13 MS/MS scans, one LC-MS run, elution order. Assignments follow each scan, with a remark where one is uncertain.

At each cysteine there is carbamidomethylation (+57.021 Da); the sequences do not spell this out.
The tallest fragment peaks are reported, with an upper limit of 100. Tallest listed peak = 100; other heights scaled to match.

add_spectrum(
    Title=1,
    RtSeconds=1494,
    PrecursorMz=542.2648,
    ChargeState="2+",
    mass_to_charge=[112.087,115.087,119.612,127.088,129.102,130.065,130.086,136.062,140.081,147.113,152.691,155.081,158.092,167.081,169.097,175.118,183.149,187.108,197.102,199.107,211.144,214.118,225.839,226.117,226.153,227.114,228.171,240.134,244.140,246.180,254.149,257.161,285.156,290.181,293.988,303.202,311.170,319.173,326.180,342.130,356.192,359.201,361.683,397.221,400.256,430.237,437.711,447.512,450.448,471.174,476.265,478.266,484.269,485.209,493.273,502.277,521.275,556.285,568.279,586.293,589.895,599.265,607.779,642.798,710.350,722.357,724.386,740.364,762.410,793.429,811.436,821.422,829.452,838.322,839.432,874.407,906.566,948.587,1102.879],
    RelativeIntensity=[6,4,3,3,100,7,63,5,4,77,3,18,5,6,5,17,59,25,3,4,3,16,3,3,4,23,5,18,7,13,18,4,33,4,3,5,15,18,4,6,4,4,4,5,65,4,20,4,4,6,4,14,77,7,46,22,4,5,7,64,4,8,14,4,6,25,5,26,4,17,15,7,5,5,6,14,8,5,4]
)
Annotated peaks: 147.113 [y1]; 246.180 [y2]; 303.202 [y3]; 400.256 [y4]; 244.140 [b2]; 430.237 [b4]; 129.102 [y1-H2O]; 130.086 [y1-NH3]; 228.171 [y2-H2O]; 227.114 [b2-NH3]; 326.180 [b3-NH3]; 586.293 [b6-H3PO4]; 740.364 [b8-H3PO4]; 839.432 [b9-H3PO4]; 493.273 [prec-H3PO4^2]; 254.149 [internal PGV]; 112.087 [imm R-NH3]
Candidate: SRVSSS(ph)PGVK
Conf.: moderate, 70%
Close rivals: SRVSS(ph)SPGVK, very low, 20%
From protein: ETS-related transcription factor Elf-1 (ELF1, P32519)
Observed mass: 1082.515 Da

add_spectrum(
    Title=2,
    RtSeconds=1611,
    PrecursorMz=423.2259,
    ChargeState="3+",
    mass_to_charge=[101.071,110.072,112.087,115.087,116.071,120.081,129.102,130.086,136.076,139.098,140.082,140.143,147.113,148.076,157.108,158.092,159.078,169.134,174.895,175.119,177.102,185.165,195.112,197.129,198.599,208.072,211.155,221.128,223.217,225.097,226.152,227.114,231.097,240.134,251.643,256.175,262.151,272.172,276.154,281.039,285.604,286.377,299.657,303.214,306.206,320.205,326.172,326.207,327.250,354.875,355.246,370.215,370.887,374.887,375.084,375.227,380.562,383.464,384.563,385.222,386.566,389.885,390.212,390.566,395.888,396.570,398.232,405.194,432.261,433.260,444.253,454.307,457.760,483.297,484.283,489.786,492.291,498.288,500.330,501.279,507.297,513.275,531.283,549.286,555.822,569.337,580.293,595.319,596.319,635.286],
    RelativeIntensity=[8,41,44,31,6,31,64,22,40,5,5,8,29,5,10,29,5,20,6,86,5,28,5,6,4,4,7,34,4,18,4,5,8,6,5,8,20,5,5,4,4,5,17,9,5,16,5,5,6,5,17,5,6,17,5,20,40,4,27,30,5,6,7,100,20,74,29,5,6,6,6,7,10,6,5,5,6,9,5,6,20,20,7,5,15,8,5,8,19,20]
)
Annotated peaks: 175.119 [y1]; 262.151 [y2]; 256.175 [b2]; 355.246 [b3]; 483.297 [b4]; 320.205 [b5^2]; 157.108 [y1-H2O]; 158.092 [y1-NH3]; 444.253 [y4-H3PO4]; 531.283 [y5-H3PO4]; 457.760 [y8-H3PO4^2]; 507.297 [y9-H3PO4^2]; 120.081 [b2-NH3^2]; 398.232 [b7-H3PO4^2]; 498.288 [b9-H3PO4^2]; 327.250 [a3]; 390.566 [prec-H3PO4^3]; 101.071 [imm Q]; 112.087 [imm R-NH3]
Candidate: RVVQRSS(ph)LSR
Conf.: moderate, 70%
Close rivals: RVVQRS(ph)SLSR, very low, 25%
From protein: Eukaryotic translation initiation factor 4 gamma 1 (EIF4G1, Q04637)
Observed mass: 1266.656 Da

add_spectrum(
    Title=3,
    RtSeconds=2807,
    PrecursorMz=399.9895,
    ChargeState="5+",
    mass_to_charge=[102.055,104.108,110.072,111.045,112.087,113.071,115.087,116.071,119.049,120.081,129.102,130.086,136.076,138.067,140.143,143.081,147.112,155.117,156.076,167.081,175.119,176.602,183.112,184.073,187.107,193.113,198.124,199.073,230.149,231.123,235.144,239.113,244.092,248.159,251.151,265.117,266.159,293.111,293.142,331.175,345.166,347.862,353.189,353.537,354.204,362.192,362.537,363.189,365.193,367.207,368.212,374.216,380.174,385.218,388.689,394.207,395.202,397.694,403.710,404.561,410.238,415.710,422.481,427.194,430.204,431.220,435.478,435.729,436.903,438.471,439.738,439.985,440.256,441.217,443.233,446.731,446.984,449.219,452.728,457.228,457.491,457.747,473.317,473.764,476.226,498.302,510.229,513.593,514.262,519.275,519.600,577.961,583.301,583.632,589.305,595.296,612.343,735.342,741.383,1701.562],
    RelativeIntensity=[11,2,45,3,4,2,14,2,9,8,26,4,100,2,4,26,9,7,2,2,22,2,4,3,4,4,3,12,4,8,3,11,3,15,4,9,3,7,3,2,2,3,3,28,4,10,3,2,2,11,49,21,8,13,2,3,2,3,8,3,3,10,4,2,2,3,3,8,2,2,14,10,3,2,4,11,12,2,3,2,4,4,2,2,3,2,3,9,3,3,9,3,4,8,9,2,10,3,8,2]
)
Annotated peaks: 147.112 [y1]; 248.159 [y2]; 385.218 [y3]; 193.113 [y3^2]; 498.302 [y4]; 612.343 [y5]; 741.383 [y6]; 452.728 [y7^2]; 129.102 [y1-H2O]; 130.086 [y1-NH3]; 230.149 [y2-H2O]; 116.071 [y2-NH3^2]; 367.207 [y3-H2O]; 362.192 [y6-H2O^2]; 365.193 [internal NLH]; 395.202 [internal HKE]; 510.229 [internal HKED]; 102.055 [imm E]; 110.072 [imm H]; 136.076 [imm Y]
Candidate: TSS(ph)KHKEDVYENLHTK
Conf.: very low, 35%
Close rivals: TS(ph)SKHKEDVYENLHTK, very low, 35%; TSSKHKEDVY(ph)ENLHTK, very low, 10%; T(ph)SSKHKEDVYENLHTK, very low, 5%
From protein: Tyrosine-protein phosphatase non-receptor type 6 (PTPN6, P29350)
Observed mass: 1994.911 Da

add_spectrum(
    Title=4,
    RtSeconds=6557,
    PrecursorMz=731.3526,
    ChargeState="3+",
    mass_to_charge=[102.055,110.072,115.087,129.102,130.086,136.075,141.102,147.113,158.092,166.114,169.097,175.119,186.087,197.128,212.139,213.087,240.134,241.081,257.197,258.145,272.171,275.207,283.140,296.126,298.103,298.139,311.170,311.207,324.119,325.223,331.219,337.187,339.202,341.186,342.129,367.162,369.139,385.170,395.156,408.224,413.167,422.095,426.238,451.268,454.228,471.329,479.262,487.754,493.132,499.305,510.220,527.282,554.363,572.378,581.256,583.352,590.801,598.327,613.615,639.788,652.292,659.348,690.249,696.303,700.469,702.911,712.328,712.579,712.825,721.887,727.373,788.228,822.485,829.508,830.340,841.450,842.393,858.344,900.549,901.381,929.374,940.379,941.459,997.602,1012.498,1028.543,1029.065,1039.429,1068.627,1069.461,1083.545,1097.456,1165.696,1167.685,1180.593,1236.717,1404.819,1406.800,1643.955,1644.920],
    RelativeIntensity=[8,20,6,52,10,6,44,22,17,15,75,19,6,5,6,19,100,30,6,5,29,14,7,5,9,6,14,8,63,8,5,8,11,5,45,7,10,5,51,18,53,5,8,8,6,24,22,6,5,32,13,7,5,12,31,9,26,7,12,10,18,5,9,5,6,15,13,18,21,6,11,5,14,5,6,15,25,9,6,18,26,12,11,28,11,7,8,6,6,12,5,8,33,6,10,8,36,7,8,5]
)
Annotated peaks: 147.113 [y1]; 275.207 [y2]; 471.329 [y4]; 572.378 [y5]; 700.469 [y6]; 829.508 [y7]; 900.549 [y8]; 997.602 [y9]; 499.305 [y9^2]; 1068.627 [y10]; 1165.696 [y11]; 583.352 [y11^2]; 1236.717 [y12]; 1404.819 [y14]; 702.911 [y14^2]; 1643.955 [y17]; 822.485 [y17^2]; 788.228 [b7]; 129.102 [y1-H2O]; 130.086 [y1-NH3]; 257.197 [y2-H2O]; 554.363 [y5-H2O]; 690.249 [b7-H3PO4]; 858.344 [b9-H3PO4]; 929.374 [b10-H3PO4]; 1097.456 [b12-H3PO4]; 901.381 [b18-NH3^2]; 240.134 [internal APA]; 298.139 [internal PAE]; 311.170 [internal APAA]; 325.223 [internal PVK]; 337.187 [internal PAAP]; 408.224 [internal PAAPA]; 479.262 [internal PAAPAA]; 527.282 [internal PAEKT]; 102.055 [imm E]
Candidate: S(ph)ET(ph)APAAPAAPAPAEKTPVKK
Conf.: very high, 99%
Elemental formula: C90H152N24O35P2
Theoretical neutral mass: 2191.0327 Da
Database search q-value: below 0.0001
From protein: Histone H1.4 (H1-4, P10412)
Observed mass: 2191.036 Da

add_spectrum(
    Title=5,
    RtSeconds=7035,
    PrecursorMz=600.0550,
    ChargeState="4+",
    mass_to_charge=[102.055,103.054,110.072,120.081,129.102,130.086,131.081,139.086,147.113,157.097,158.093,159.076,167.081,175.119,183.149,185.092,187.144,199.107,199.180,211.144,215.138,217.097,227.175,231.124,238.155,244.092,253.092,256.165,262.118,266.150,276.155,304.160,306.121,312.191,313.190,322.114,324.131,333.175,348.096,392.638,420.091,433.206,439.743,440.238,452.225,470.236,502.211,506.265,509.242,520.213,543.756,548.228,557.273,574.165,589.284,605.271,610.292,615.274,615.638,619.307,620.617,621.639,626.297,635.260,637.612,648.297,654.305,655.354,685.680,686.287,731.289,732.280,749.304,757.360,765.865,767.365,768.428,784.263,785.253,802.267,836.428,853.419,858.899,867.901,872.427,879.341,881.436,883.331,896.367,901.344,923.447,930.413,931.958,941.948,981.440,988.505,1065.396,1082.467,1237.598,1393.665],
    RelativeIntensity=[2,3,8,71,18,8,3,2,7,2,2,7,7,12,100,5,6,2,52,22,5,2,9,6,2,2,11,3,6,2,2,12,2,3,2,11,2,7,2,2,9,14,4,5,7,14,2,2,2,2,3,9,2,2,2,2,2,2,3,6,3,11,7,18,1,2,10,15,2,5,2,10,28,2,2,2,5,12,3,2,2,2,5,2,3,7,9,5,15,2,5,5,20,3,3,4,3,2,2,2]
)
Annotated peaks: 147.113 [y1]; 276.155 [y2]; 333.175 [y3]; 470.236 [y4]; 655.354 [y6]; 768.428 [y7]; 506.265 [y9^2]; 1237.598 [y11]; 619.307 [y11^2]; 930.413 [y17^2]; 620.617 [y17^3]; 654.305 [y18^3]; 227.175 [b2]; 129.102 [y1-H2O]; 130.086 [y1-NH3]; 452.225 [y4-H2O]; 439.743 [y8-H2O^2]; 440.238 [y8-NH3^2]; 881.436 [y17-H3PO4^2]; 931.958 [y18-H3PO4^2]; 988.505 [y19-H3PO4^2]; 199.180 [a2]; 306.121 [internal HGE-H2O]; 312.191 [internal PIT]; 324.131 [internal HGE]; 102.055 [imm E]; 110.072 [imm H]
Candidate: LIPITGGNARS(ph)PEDQLGKHGEK
Conf.: very high, 99%
Elemental formula: C99H166N31O36P
Theoretical neutral mass: 2396.1849 Da
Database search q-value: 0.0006
From protein: Protein TASOR (TASOR, Q9UK61)
Observed mass: 2396.191 Da

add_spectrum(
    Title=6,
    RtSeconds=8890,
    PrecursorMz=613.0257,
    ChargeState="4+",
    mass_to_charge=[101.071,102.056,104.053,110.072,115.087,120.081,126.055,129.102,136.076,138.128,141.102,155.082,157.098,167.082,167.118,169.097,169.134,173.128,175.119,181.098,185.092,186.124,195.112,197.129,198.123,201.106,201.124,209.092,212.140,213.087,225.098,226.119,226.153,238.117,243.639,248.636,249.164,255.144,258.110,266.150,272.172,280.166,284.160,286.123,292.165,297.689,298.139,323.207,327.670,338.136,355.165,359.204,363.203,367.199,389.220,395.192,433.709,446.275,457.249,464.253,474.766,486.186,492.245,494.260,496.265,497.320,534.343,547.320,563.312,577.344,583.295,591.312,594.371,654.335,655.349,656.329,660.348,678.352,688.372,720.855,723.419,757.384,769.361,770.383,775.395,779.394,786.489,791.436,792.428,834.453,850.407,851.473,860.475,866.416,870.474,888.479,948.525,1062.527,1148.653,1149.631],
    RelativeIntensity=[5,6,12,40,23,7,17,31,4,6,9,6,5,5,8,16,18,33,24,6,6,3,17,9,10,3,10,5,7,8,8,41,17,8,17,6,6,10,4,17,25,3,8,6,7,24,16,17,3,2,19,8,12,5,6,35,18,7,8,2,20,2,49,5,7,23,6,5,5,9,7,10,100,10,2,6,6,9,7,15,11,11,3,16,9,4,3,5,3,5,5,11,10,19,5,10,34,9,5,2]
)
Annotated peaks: 175.119 [y1]; 272.172 [y2]; 359.204 [y3]; 496.265 [y4]; 248.636 [y4^2]; 583.295 [y5]; 654.335 [y6]; 327.670 [y6^2]; 769.361 [y7]; 866.416 [y8]; 433.709 [y8^2]; 1062.527 [y10]; 286.123 [b3]; 255.144 [y2-NH3]; 486.186 [b5-H3PO4]; 201.106 [a2]; 104.053 [imm M]; 110.072 [imm H]
Candidate: MPGMS(ph)PANPSLHSPVPDASHSPR
Conf.: low, 50%
Close rivals: MPGMSPANPSLHS(ph)PVPDASHSPR, low, 40%; MPGMSPANPS(ph)LHSPVPDASHSPR, very low, 10%
From protein: Mediator of RNA polymerase II transcription subunit 14 (MED14, O60244)
Observed mass: 2448.074 Da

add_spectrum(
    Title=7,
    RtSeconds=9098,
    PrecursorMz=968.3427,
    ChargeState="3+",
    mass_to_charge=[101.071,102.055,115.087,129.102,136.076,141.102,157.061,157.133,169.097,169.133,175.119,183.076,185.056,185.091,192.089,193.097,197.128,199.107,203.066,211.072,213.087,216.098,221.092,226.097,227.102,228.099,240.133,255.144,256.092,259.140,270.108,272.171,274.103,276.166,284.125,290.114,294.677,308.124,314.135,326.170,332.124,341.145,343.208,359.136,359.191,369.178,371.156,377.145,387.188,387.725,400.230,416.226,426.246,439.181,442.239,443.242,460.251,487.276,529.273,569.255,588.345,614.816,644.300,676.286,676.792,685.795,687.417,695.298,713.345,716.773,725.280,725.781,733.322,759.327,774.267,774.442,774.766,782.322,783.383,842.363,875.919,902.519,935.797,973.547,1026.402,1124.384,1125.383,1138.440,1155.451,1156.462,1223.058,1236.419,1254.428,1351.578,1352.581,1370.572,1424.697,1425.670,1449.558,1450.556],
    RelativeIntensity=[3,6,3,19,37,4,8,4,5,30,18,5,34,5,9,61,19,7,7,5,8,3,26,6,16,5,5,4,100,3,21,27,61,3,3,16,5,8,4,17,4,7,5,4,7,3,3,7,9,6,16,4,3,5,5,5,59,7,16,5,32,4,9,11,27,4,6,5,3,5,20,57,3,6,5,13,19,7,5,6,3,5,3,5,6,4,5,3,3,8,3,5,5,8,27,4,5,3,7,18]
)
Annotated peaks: no ion series assigned
Candidate: unassigned
Observed mass: 2902.006 Da

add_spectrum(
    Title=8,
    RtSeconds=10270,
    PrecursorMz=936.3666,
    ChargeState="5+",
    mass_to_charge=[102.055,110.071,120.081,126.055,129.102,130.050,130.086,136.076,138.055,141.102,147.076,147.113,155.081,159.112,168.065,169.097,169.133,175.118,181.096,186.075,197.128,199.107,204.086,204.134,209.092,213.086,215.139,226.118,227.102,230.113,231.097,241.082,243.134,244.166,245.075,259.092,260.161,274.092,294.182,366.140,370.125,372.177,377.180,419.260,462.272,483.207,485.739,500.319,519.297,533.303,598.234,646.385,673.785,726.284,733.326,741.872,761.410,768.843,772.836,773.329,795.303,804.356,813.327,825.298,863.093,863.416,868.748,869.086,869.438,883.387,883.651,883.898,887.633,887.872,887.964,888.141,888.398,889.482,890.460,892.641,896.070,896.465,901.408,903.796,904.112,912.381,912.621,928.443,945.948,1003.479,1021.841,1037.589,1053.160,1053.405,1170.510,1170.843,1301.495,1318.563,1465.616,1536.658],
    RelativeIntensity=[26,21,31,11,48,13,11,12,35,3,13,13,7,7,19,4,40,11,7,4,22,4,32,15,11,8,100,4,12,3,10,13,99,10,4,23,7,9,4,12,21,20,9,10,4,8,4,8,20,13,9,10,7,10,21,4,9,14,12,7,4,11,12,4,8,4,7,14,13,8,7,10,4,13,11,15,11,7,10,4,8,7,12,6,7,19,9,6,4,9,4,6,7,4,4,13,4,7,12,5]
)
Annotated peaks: 147.113 [y1]; 204.134 [y2]; 419.260 [y4]; 533.303 [y5]; 646.385 [y6]; 761.410 [y7]; 890.460 [y8]; 243.134 [b2]; 372.177 [b3]; 129.102 [y1-H2O]; 130.086 [y1-NH3]; 1318.563 [y12-H3PO4]; 733.326 [y13-H3PO4^2]; 768.843 [y14-H3PO4^2]; 804.356 [y15-H3PO4^2]; 215.139 [a2]; 102.055 [imm E]; 110.071 [imm H]; 120.081 [imm F]; 136.076 [imm Y]
Candidate: IEEPVSM(ox)EMDNHMSDKDESCYDNAEAAFS(ph)DDEEDLNSKGK
Conf.: low, 40%
Close rivals: IEEPVSMEM(ox)DNHMSDKDESCYDNAEAAFS(ph)DDEEDLNSKGK, very low, 30%; IEEPVSMEMDNHM(ox)SDKDESCYDNAEAAFS(ph)DDEEDLNSKGK, very low, 20%
From protein: Integrator complex subunit 3 (INTS3, Q68E01)
Observed mass: 4676.797 Da

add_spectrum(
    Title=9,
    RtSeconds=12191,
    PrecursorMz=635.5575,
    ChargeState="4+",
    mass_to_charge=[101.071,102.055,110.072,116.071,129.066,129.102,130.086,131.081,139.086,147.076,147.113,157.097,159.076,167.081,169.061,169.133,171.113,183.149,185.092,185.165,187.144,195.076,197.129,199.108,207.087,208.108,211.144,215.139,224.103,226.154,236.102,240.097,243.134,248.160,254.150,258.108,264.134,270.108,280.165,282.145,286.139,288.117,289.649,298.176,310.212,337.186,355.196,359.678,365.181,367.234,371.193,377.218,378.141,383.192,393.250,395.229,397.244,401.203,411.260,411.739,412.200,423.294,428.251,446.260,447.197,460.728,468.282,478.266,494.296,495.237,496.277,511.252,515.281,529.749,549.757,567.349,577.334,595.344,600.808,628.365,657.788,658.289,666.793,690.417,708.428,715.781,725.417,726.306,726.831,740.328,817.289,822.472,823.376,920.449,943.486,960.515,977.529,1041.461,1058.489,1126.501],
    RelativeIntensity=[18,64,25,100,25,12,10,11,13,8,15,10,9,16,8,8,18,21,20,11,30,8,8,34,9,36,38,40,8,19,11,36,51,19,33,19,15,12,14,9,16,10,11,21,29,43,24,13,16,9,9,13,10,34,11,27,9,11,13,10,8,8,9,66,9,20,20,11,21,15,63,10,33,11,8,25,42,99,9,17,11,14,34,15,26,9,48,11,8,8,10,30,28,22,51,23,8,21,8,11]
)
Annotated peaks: 147.113 [y1]; 248.160 [y2]; 446.260 [y4]; 412.200 [y7^2]; 920.449 [y8]; 460.728 [y8^2]; 199.108 [b2]; 286.139 [b3]; 383.192 [b4]; 496.277 [b5]; 595.344 [b6]; 708.428 [b7]; 129.102 [y1-H2O]; 130.086 [y1-NH3]; 116.071 [y2-NH3^2]; 428.251 [y4-H2O]; 515.281 [y5-H3PO4]; 628.365 [y6-H3PO4]; 725.417 [y7-H3PO4]; 822.472 [y8-H3PO4]; 411.739 [y8-H3PO4^2]; 495.237 [y9-H3PO4^2]; 365.181 [b4-H2O]; 478.266 [b5-H2O]; 577.334 [b6-H2O]; 690.417 [b7-H2O]; 977.529 [b10-H2O]; 171.113 [a2]; 355.196 [a4]; 468.282 [a5]; 567.349 [a6]; 264.134 [internal PSP-H2O]; 270.108 [internal EGT-H2O]; 280.165 [internal SPL-H2O]; 282.145 [internal PSP]; 288.117 [internal EGT]; 298.176 [internal SPL]; 310.212 [internal PLV]; 371.193 [internal IEQ]; 378.141 [internal PLS(ph)]; 395.229 [internal PSPL]; 397.244 [internal SPLV]; 401.203 [internal LEGT]; 423.294 [internal PLVL]; 494.296 [internal PSPLV]; 101.071 [imm Q]; 102.055 [imm E]
Candidate: TPSPLVLEGTIEQSS(ph)PPLS(ph)PTTK
Conf.: high, 90%
Close rivals: TPSPLVLEGTIEQS(ph)SPPLS(ph)PTTK, very low, 5%
Elemental formula: C105H177N25O43P2
Theoretical neutral mass: 2538.1907 Da
From protein: Lymphocyte-specific protein 1 (LSP1, P33241)
Observed mass: 2538.201 Da

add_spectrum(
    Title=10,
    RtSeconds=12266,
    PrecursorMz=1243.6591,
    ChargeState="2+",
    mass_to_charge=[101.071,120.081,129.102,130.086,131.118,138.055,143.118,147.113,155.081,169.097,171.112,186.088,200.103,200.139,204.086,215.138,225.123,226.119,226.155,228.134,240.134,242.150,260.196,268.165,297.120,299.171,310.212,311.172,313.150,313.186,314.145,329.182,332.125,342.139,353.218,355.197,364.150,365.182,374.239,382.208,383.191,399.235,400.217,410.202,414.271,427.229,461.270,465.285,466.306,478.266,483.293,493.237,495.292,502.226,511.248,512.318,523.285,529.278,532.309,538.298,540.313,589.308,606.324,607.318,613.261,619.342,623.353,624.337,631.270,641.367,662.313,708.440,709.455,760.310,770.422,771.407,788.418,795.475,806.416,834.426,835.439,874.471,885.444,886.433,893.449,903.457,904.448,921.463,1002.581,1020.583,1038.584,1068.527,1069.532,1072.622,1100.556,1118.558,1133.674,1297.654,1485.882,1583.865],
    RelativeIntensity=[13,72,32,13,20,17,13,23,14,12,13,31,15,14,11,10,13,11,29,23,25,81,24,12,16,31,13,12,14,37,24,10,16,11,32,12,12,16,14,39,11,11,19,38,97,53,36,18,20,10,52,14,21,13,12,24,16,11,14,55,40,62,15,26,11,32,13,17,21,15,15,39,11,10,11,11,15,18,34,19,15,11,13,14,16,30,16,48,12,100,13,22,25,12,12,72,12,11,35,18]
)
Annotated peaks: 147.113 [y1]; 260.196 [y2]; 414.271 [y4]; 806.416 [y7]; 893.449 [y8]; 1118.558 [y11]; 1583.865 [y16]; 242.150 [b2]; 313.186 [b3]; 427.229 [b4]; 540.313 [b5]; 641.367 [b6]; 903.457 [b8]; 129.102 [y1-H2O]; 130.086 [y1-NH3]; 483.293 [y5-H3PO4]; 708.440 [y7-H3PO4]; 795.475 [y8-H3PO4]; 1020.583 [y11-H3PO4]; 1100.556 [y11-H2O]; 1133.674 [y12-H3PO4]; 607.318 [y12-H2O^2]; 1485.882 [y16-H3PO4]; 1038.584 [y21-H3PO4^2]; 225.123 [b2-NH3]; 410.202 [b4-NH3]; 523.285 [b5-NH3]; 623.353 [b6-H2O]; 624.337 [b6-NH3]; 770.422 [b7-H2O]; 771.407 [b7-NH3]; 885.444 [b8-H2O]; 886.433 [b8-NH3]; 399.235 [a4]; 512.318 [a5]; 143.118 [internal GL-CO]; 155.081 [internal PG]; 169.097 [internal PA]; 171.112 [internal GL]; 186.088 [internal AN]; 200.103 [internal QA]; 200.139 [internal NL-CO]; 215.138 [internal LT]; 226.119 [internal PGA]; 226.155 [internal PK]; 228.134 [internal NL]; 240.134 [internal PAA]; 268.165 [internal LPG]; 299.171 [internal ANL]; 311.172 [internal NLT-H2O]; 313.150 [internal PGAS]; 314.145 [internal QAN]; 329.182 [internal NLT]; 353.218 [internal PAAL]; 364.150 [internal TFD]; 400.217 [internal ANLT]; 538.298 [internal PGASPK]; 101.071 [imm Q]; 120.081 [imm F]
Candidate: LQANLTFDPAALLPGASPKS(ph)PGLK
Conf.: very high, 99%
Elemental formula: C110H181N28O35P
Theoretical neutral mass: 2485.2982 Da
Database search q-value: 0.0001
From protein: CapZ-interacting protein (RCSD1, Q6JBY9)
Observed mass: 2485.304 Da

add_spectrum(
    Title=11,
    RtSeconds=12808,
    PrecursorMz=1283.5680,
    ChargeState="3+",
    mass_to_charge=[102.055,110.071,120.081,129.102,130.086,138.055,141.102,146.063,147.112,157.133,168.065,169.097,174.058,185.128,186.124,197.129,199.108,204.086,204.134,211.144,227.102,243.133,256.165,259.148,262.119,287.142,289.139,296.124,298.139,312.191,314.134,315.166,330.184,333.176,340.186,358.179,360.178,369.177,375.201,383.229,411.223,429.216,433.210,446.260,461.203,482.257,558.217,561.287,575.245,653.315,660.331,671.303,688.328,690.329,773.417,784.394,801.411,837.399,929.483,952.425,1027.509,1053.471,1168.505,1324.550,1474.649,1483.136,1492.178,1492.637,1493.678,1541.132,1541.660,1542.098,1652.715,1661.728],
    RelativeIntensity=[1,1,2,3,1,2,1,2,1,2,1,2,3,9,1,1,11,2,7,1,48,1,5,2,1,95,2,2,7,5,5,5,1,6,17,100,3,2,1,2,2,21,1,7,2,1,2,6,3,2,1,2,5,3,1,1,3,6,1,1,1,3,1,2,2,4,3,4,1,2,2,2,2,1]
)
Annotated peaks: 147.112 [y1]; 204.134 [y2]; 333.176 [y3]; 446.260 [y4]; 561.287 [y5]; 690.329 [y6]; 837.399 [y7]; 952.425 [y8]; 1053.471 [y9]; 1168.505 [y10]; 1541.132 [y26^2]; 174.058 [b1]; 287.142 [b2]; 358.179 [b3]; 429.216 [b4]; 129.102 [y1-H2O]; 130.086 [y1-NH3]; 186.124 [y2-H2O]; 315.166 [y3-H2O]; 1324.550 [y12-H3PO4]; 146.063 [a1]; 259.148 [a2]; 330.184 [a3]; 141.102 [internal AP-CO]; 157.133 [internal IA-CO]; 169.097 [internal AP]; 185.128 [internal IA]; 199.108 [internal PT]; 211.144 [internal IP]; 227.102 [internal PE]; 243.133 [internal EI]; 256.165 [internal IAA]; 262.119 [internal FN]; 296.124 [internal PTD-H2O]; 298.139 [internal APE]; 312.191 [internal IPT]; 314.134 [internal PTD]; 340.186 [internal PEI]; 369.177 [internal AAPE]; 375.201 [internal FNL]; 411.223 [internal APEI]; 461.203 [internal PTDF]; 575.245 [internal PTDFN]; 653.315 [internal PEIPTD]; 688.328 [internal PTDFNL]; 102.055 [imm E]; 110.071 [imm H]; 120.081 [imm F]
Candidate: (ac)-MIAAPEIPTDFNLLQESETHFS(ph)SDTDFEDIEGK
Conf.: low, 40%
Close rivals: (ac)-MIAAPEIPTDFNLLQESETHFSS(ph)DTDFEDIEGK, very low, 35%; (ac)-MIAAPEIPTDFNLLQES(ph)ETHFSSDTDFEDIEGK, very low, 10%; (ac)-MIAAPEIPTDFNLLQESET(ph)HFSSDTDFEDIEGK, very low, 10%
From protein: Cohesin subunit SA-2 (STAG2, Q8N3U4)
Observed mass: 3847.682 Da

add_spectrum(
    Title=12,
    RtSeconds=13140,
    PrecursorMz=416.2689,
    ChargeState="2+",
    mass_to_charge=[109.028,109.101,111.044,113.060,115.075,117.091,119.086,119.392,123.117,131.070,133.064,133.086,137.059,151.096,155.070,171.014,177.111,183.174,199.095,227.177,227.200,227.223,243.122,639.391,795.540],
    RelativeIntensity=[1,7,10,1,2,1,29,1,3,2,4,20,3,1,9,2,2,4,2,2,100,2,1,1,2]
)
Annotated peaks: no ion series assigned
Candidate: no peptide assigned
Observed mass: 830.523 Da

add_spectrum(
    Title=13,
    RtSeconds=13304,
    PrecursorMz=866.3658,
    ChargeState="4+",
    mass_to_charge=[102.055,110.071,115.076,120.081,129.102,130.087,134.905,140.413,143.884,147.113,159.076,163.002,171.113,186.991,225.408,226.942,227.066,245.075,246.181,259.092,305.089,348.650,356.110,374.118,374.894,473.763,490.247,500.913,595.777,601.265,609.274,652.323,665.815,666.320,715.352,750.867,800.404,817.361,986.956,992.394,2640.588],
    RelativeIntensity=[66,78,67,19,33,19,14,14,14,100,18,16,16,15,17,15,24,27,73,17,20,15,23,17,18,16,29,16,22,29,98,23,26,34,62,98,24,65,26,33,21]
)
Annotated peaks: no ion series assigned
Candidate: unassigned
Observed mass: 3461.434 Da

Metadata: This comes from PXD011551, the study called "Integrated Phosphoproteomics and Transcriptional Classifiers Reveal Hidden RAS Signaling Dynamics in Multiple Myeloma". Species sampled: Homo sapiens. Sample conditions: health: multiple myeloma; strain: AMO-1; extract: phosphopeptide enrichment (Fe3+-IMAC). The proteins were cleaved with trypsin. Setup: Q Exactive Plus, HCD.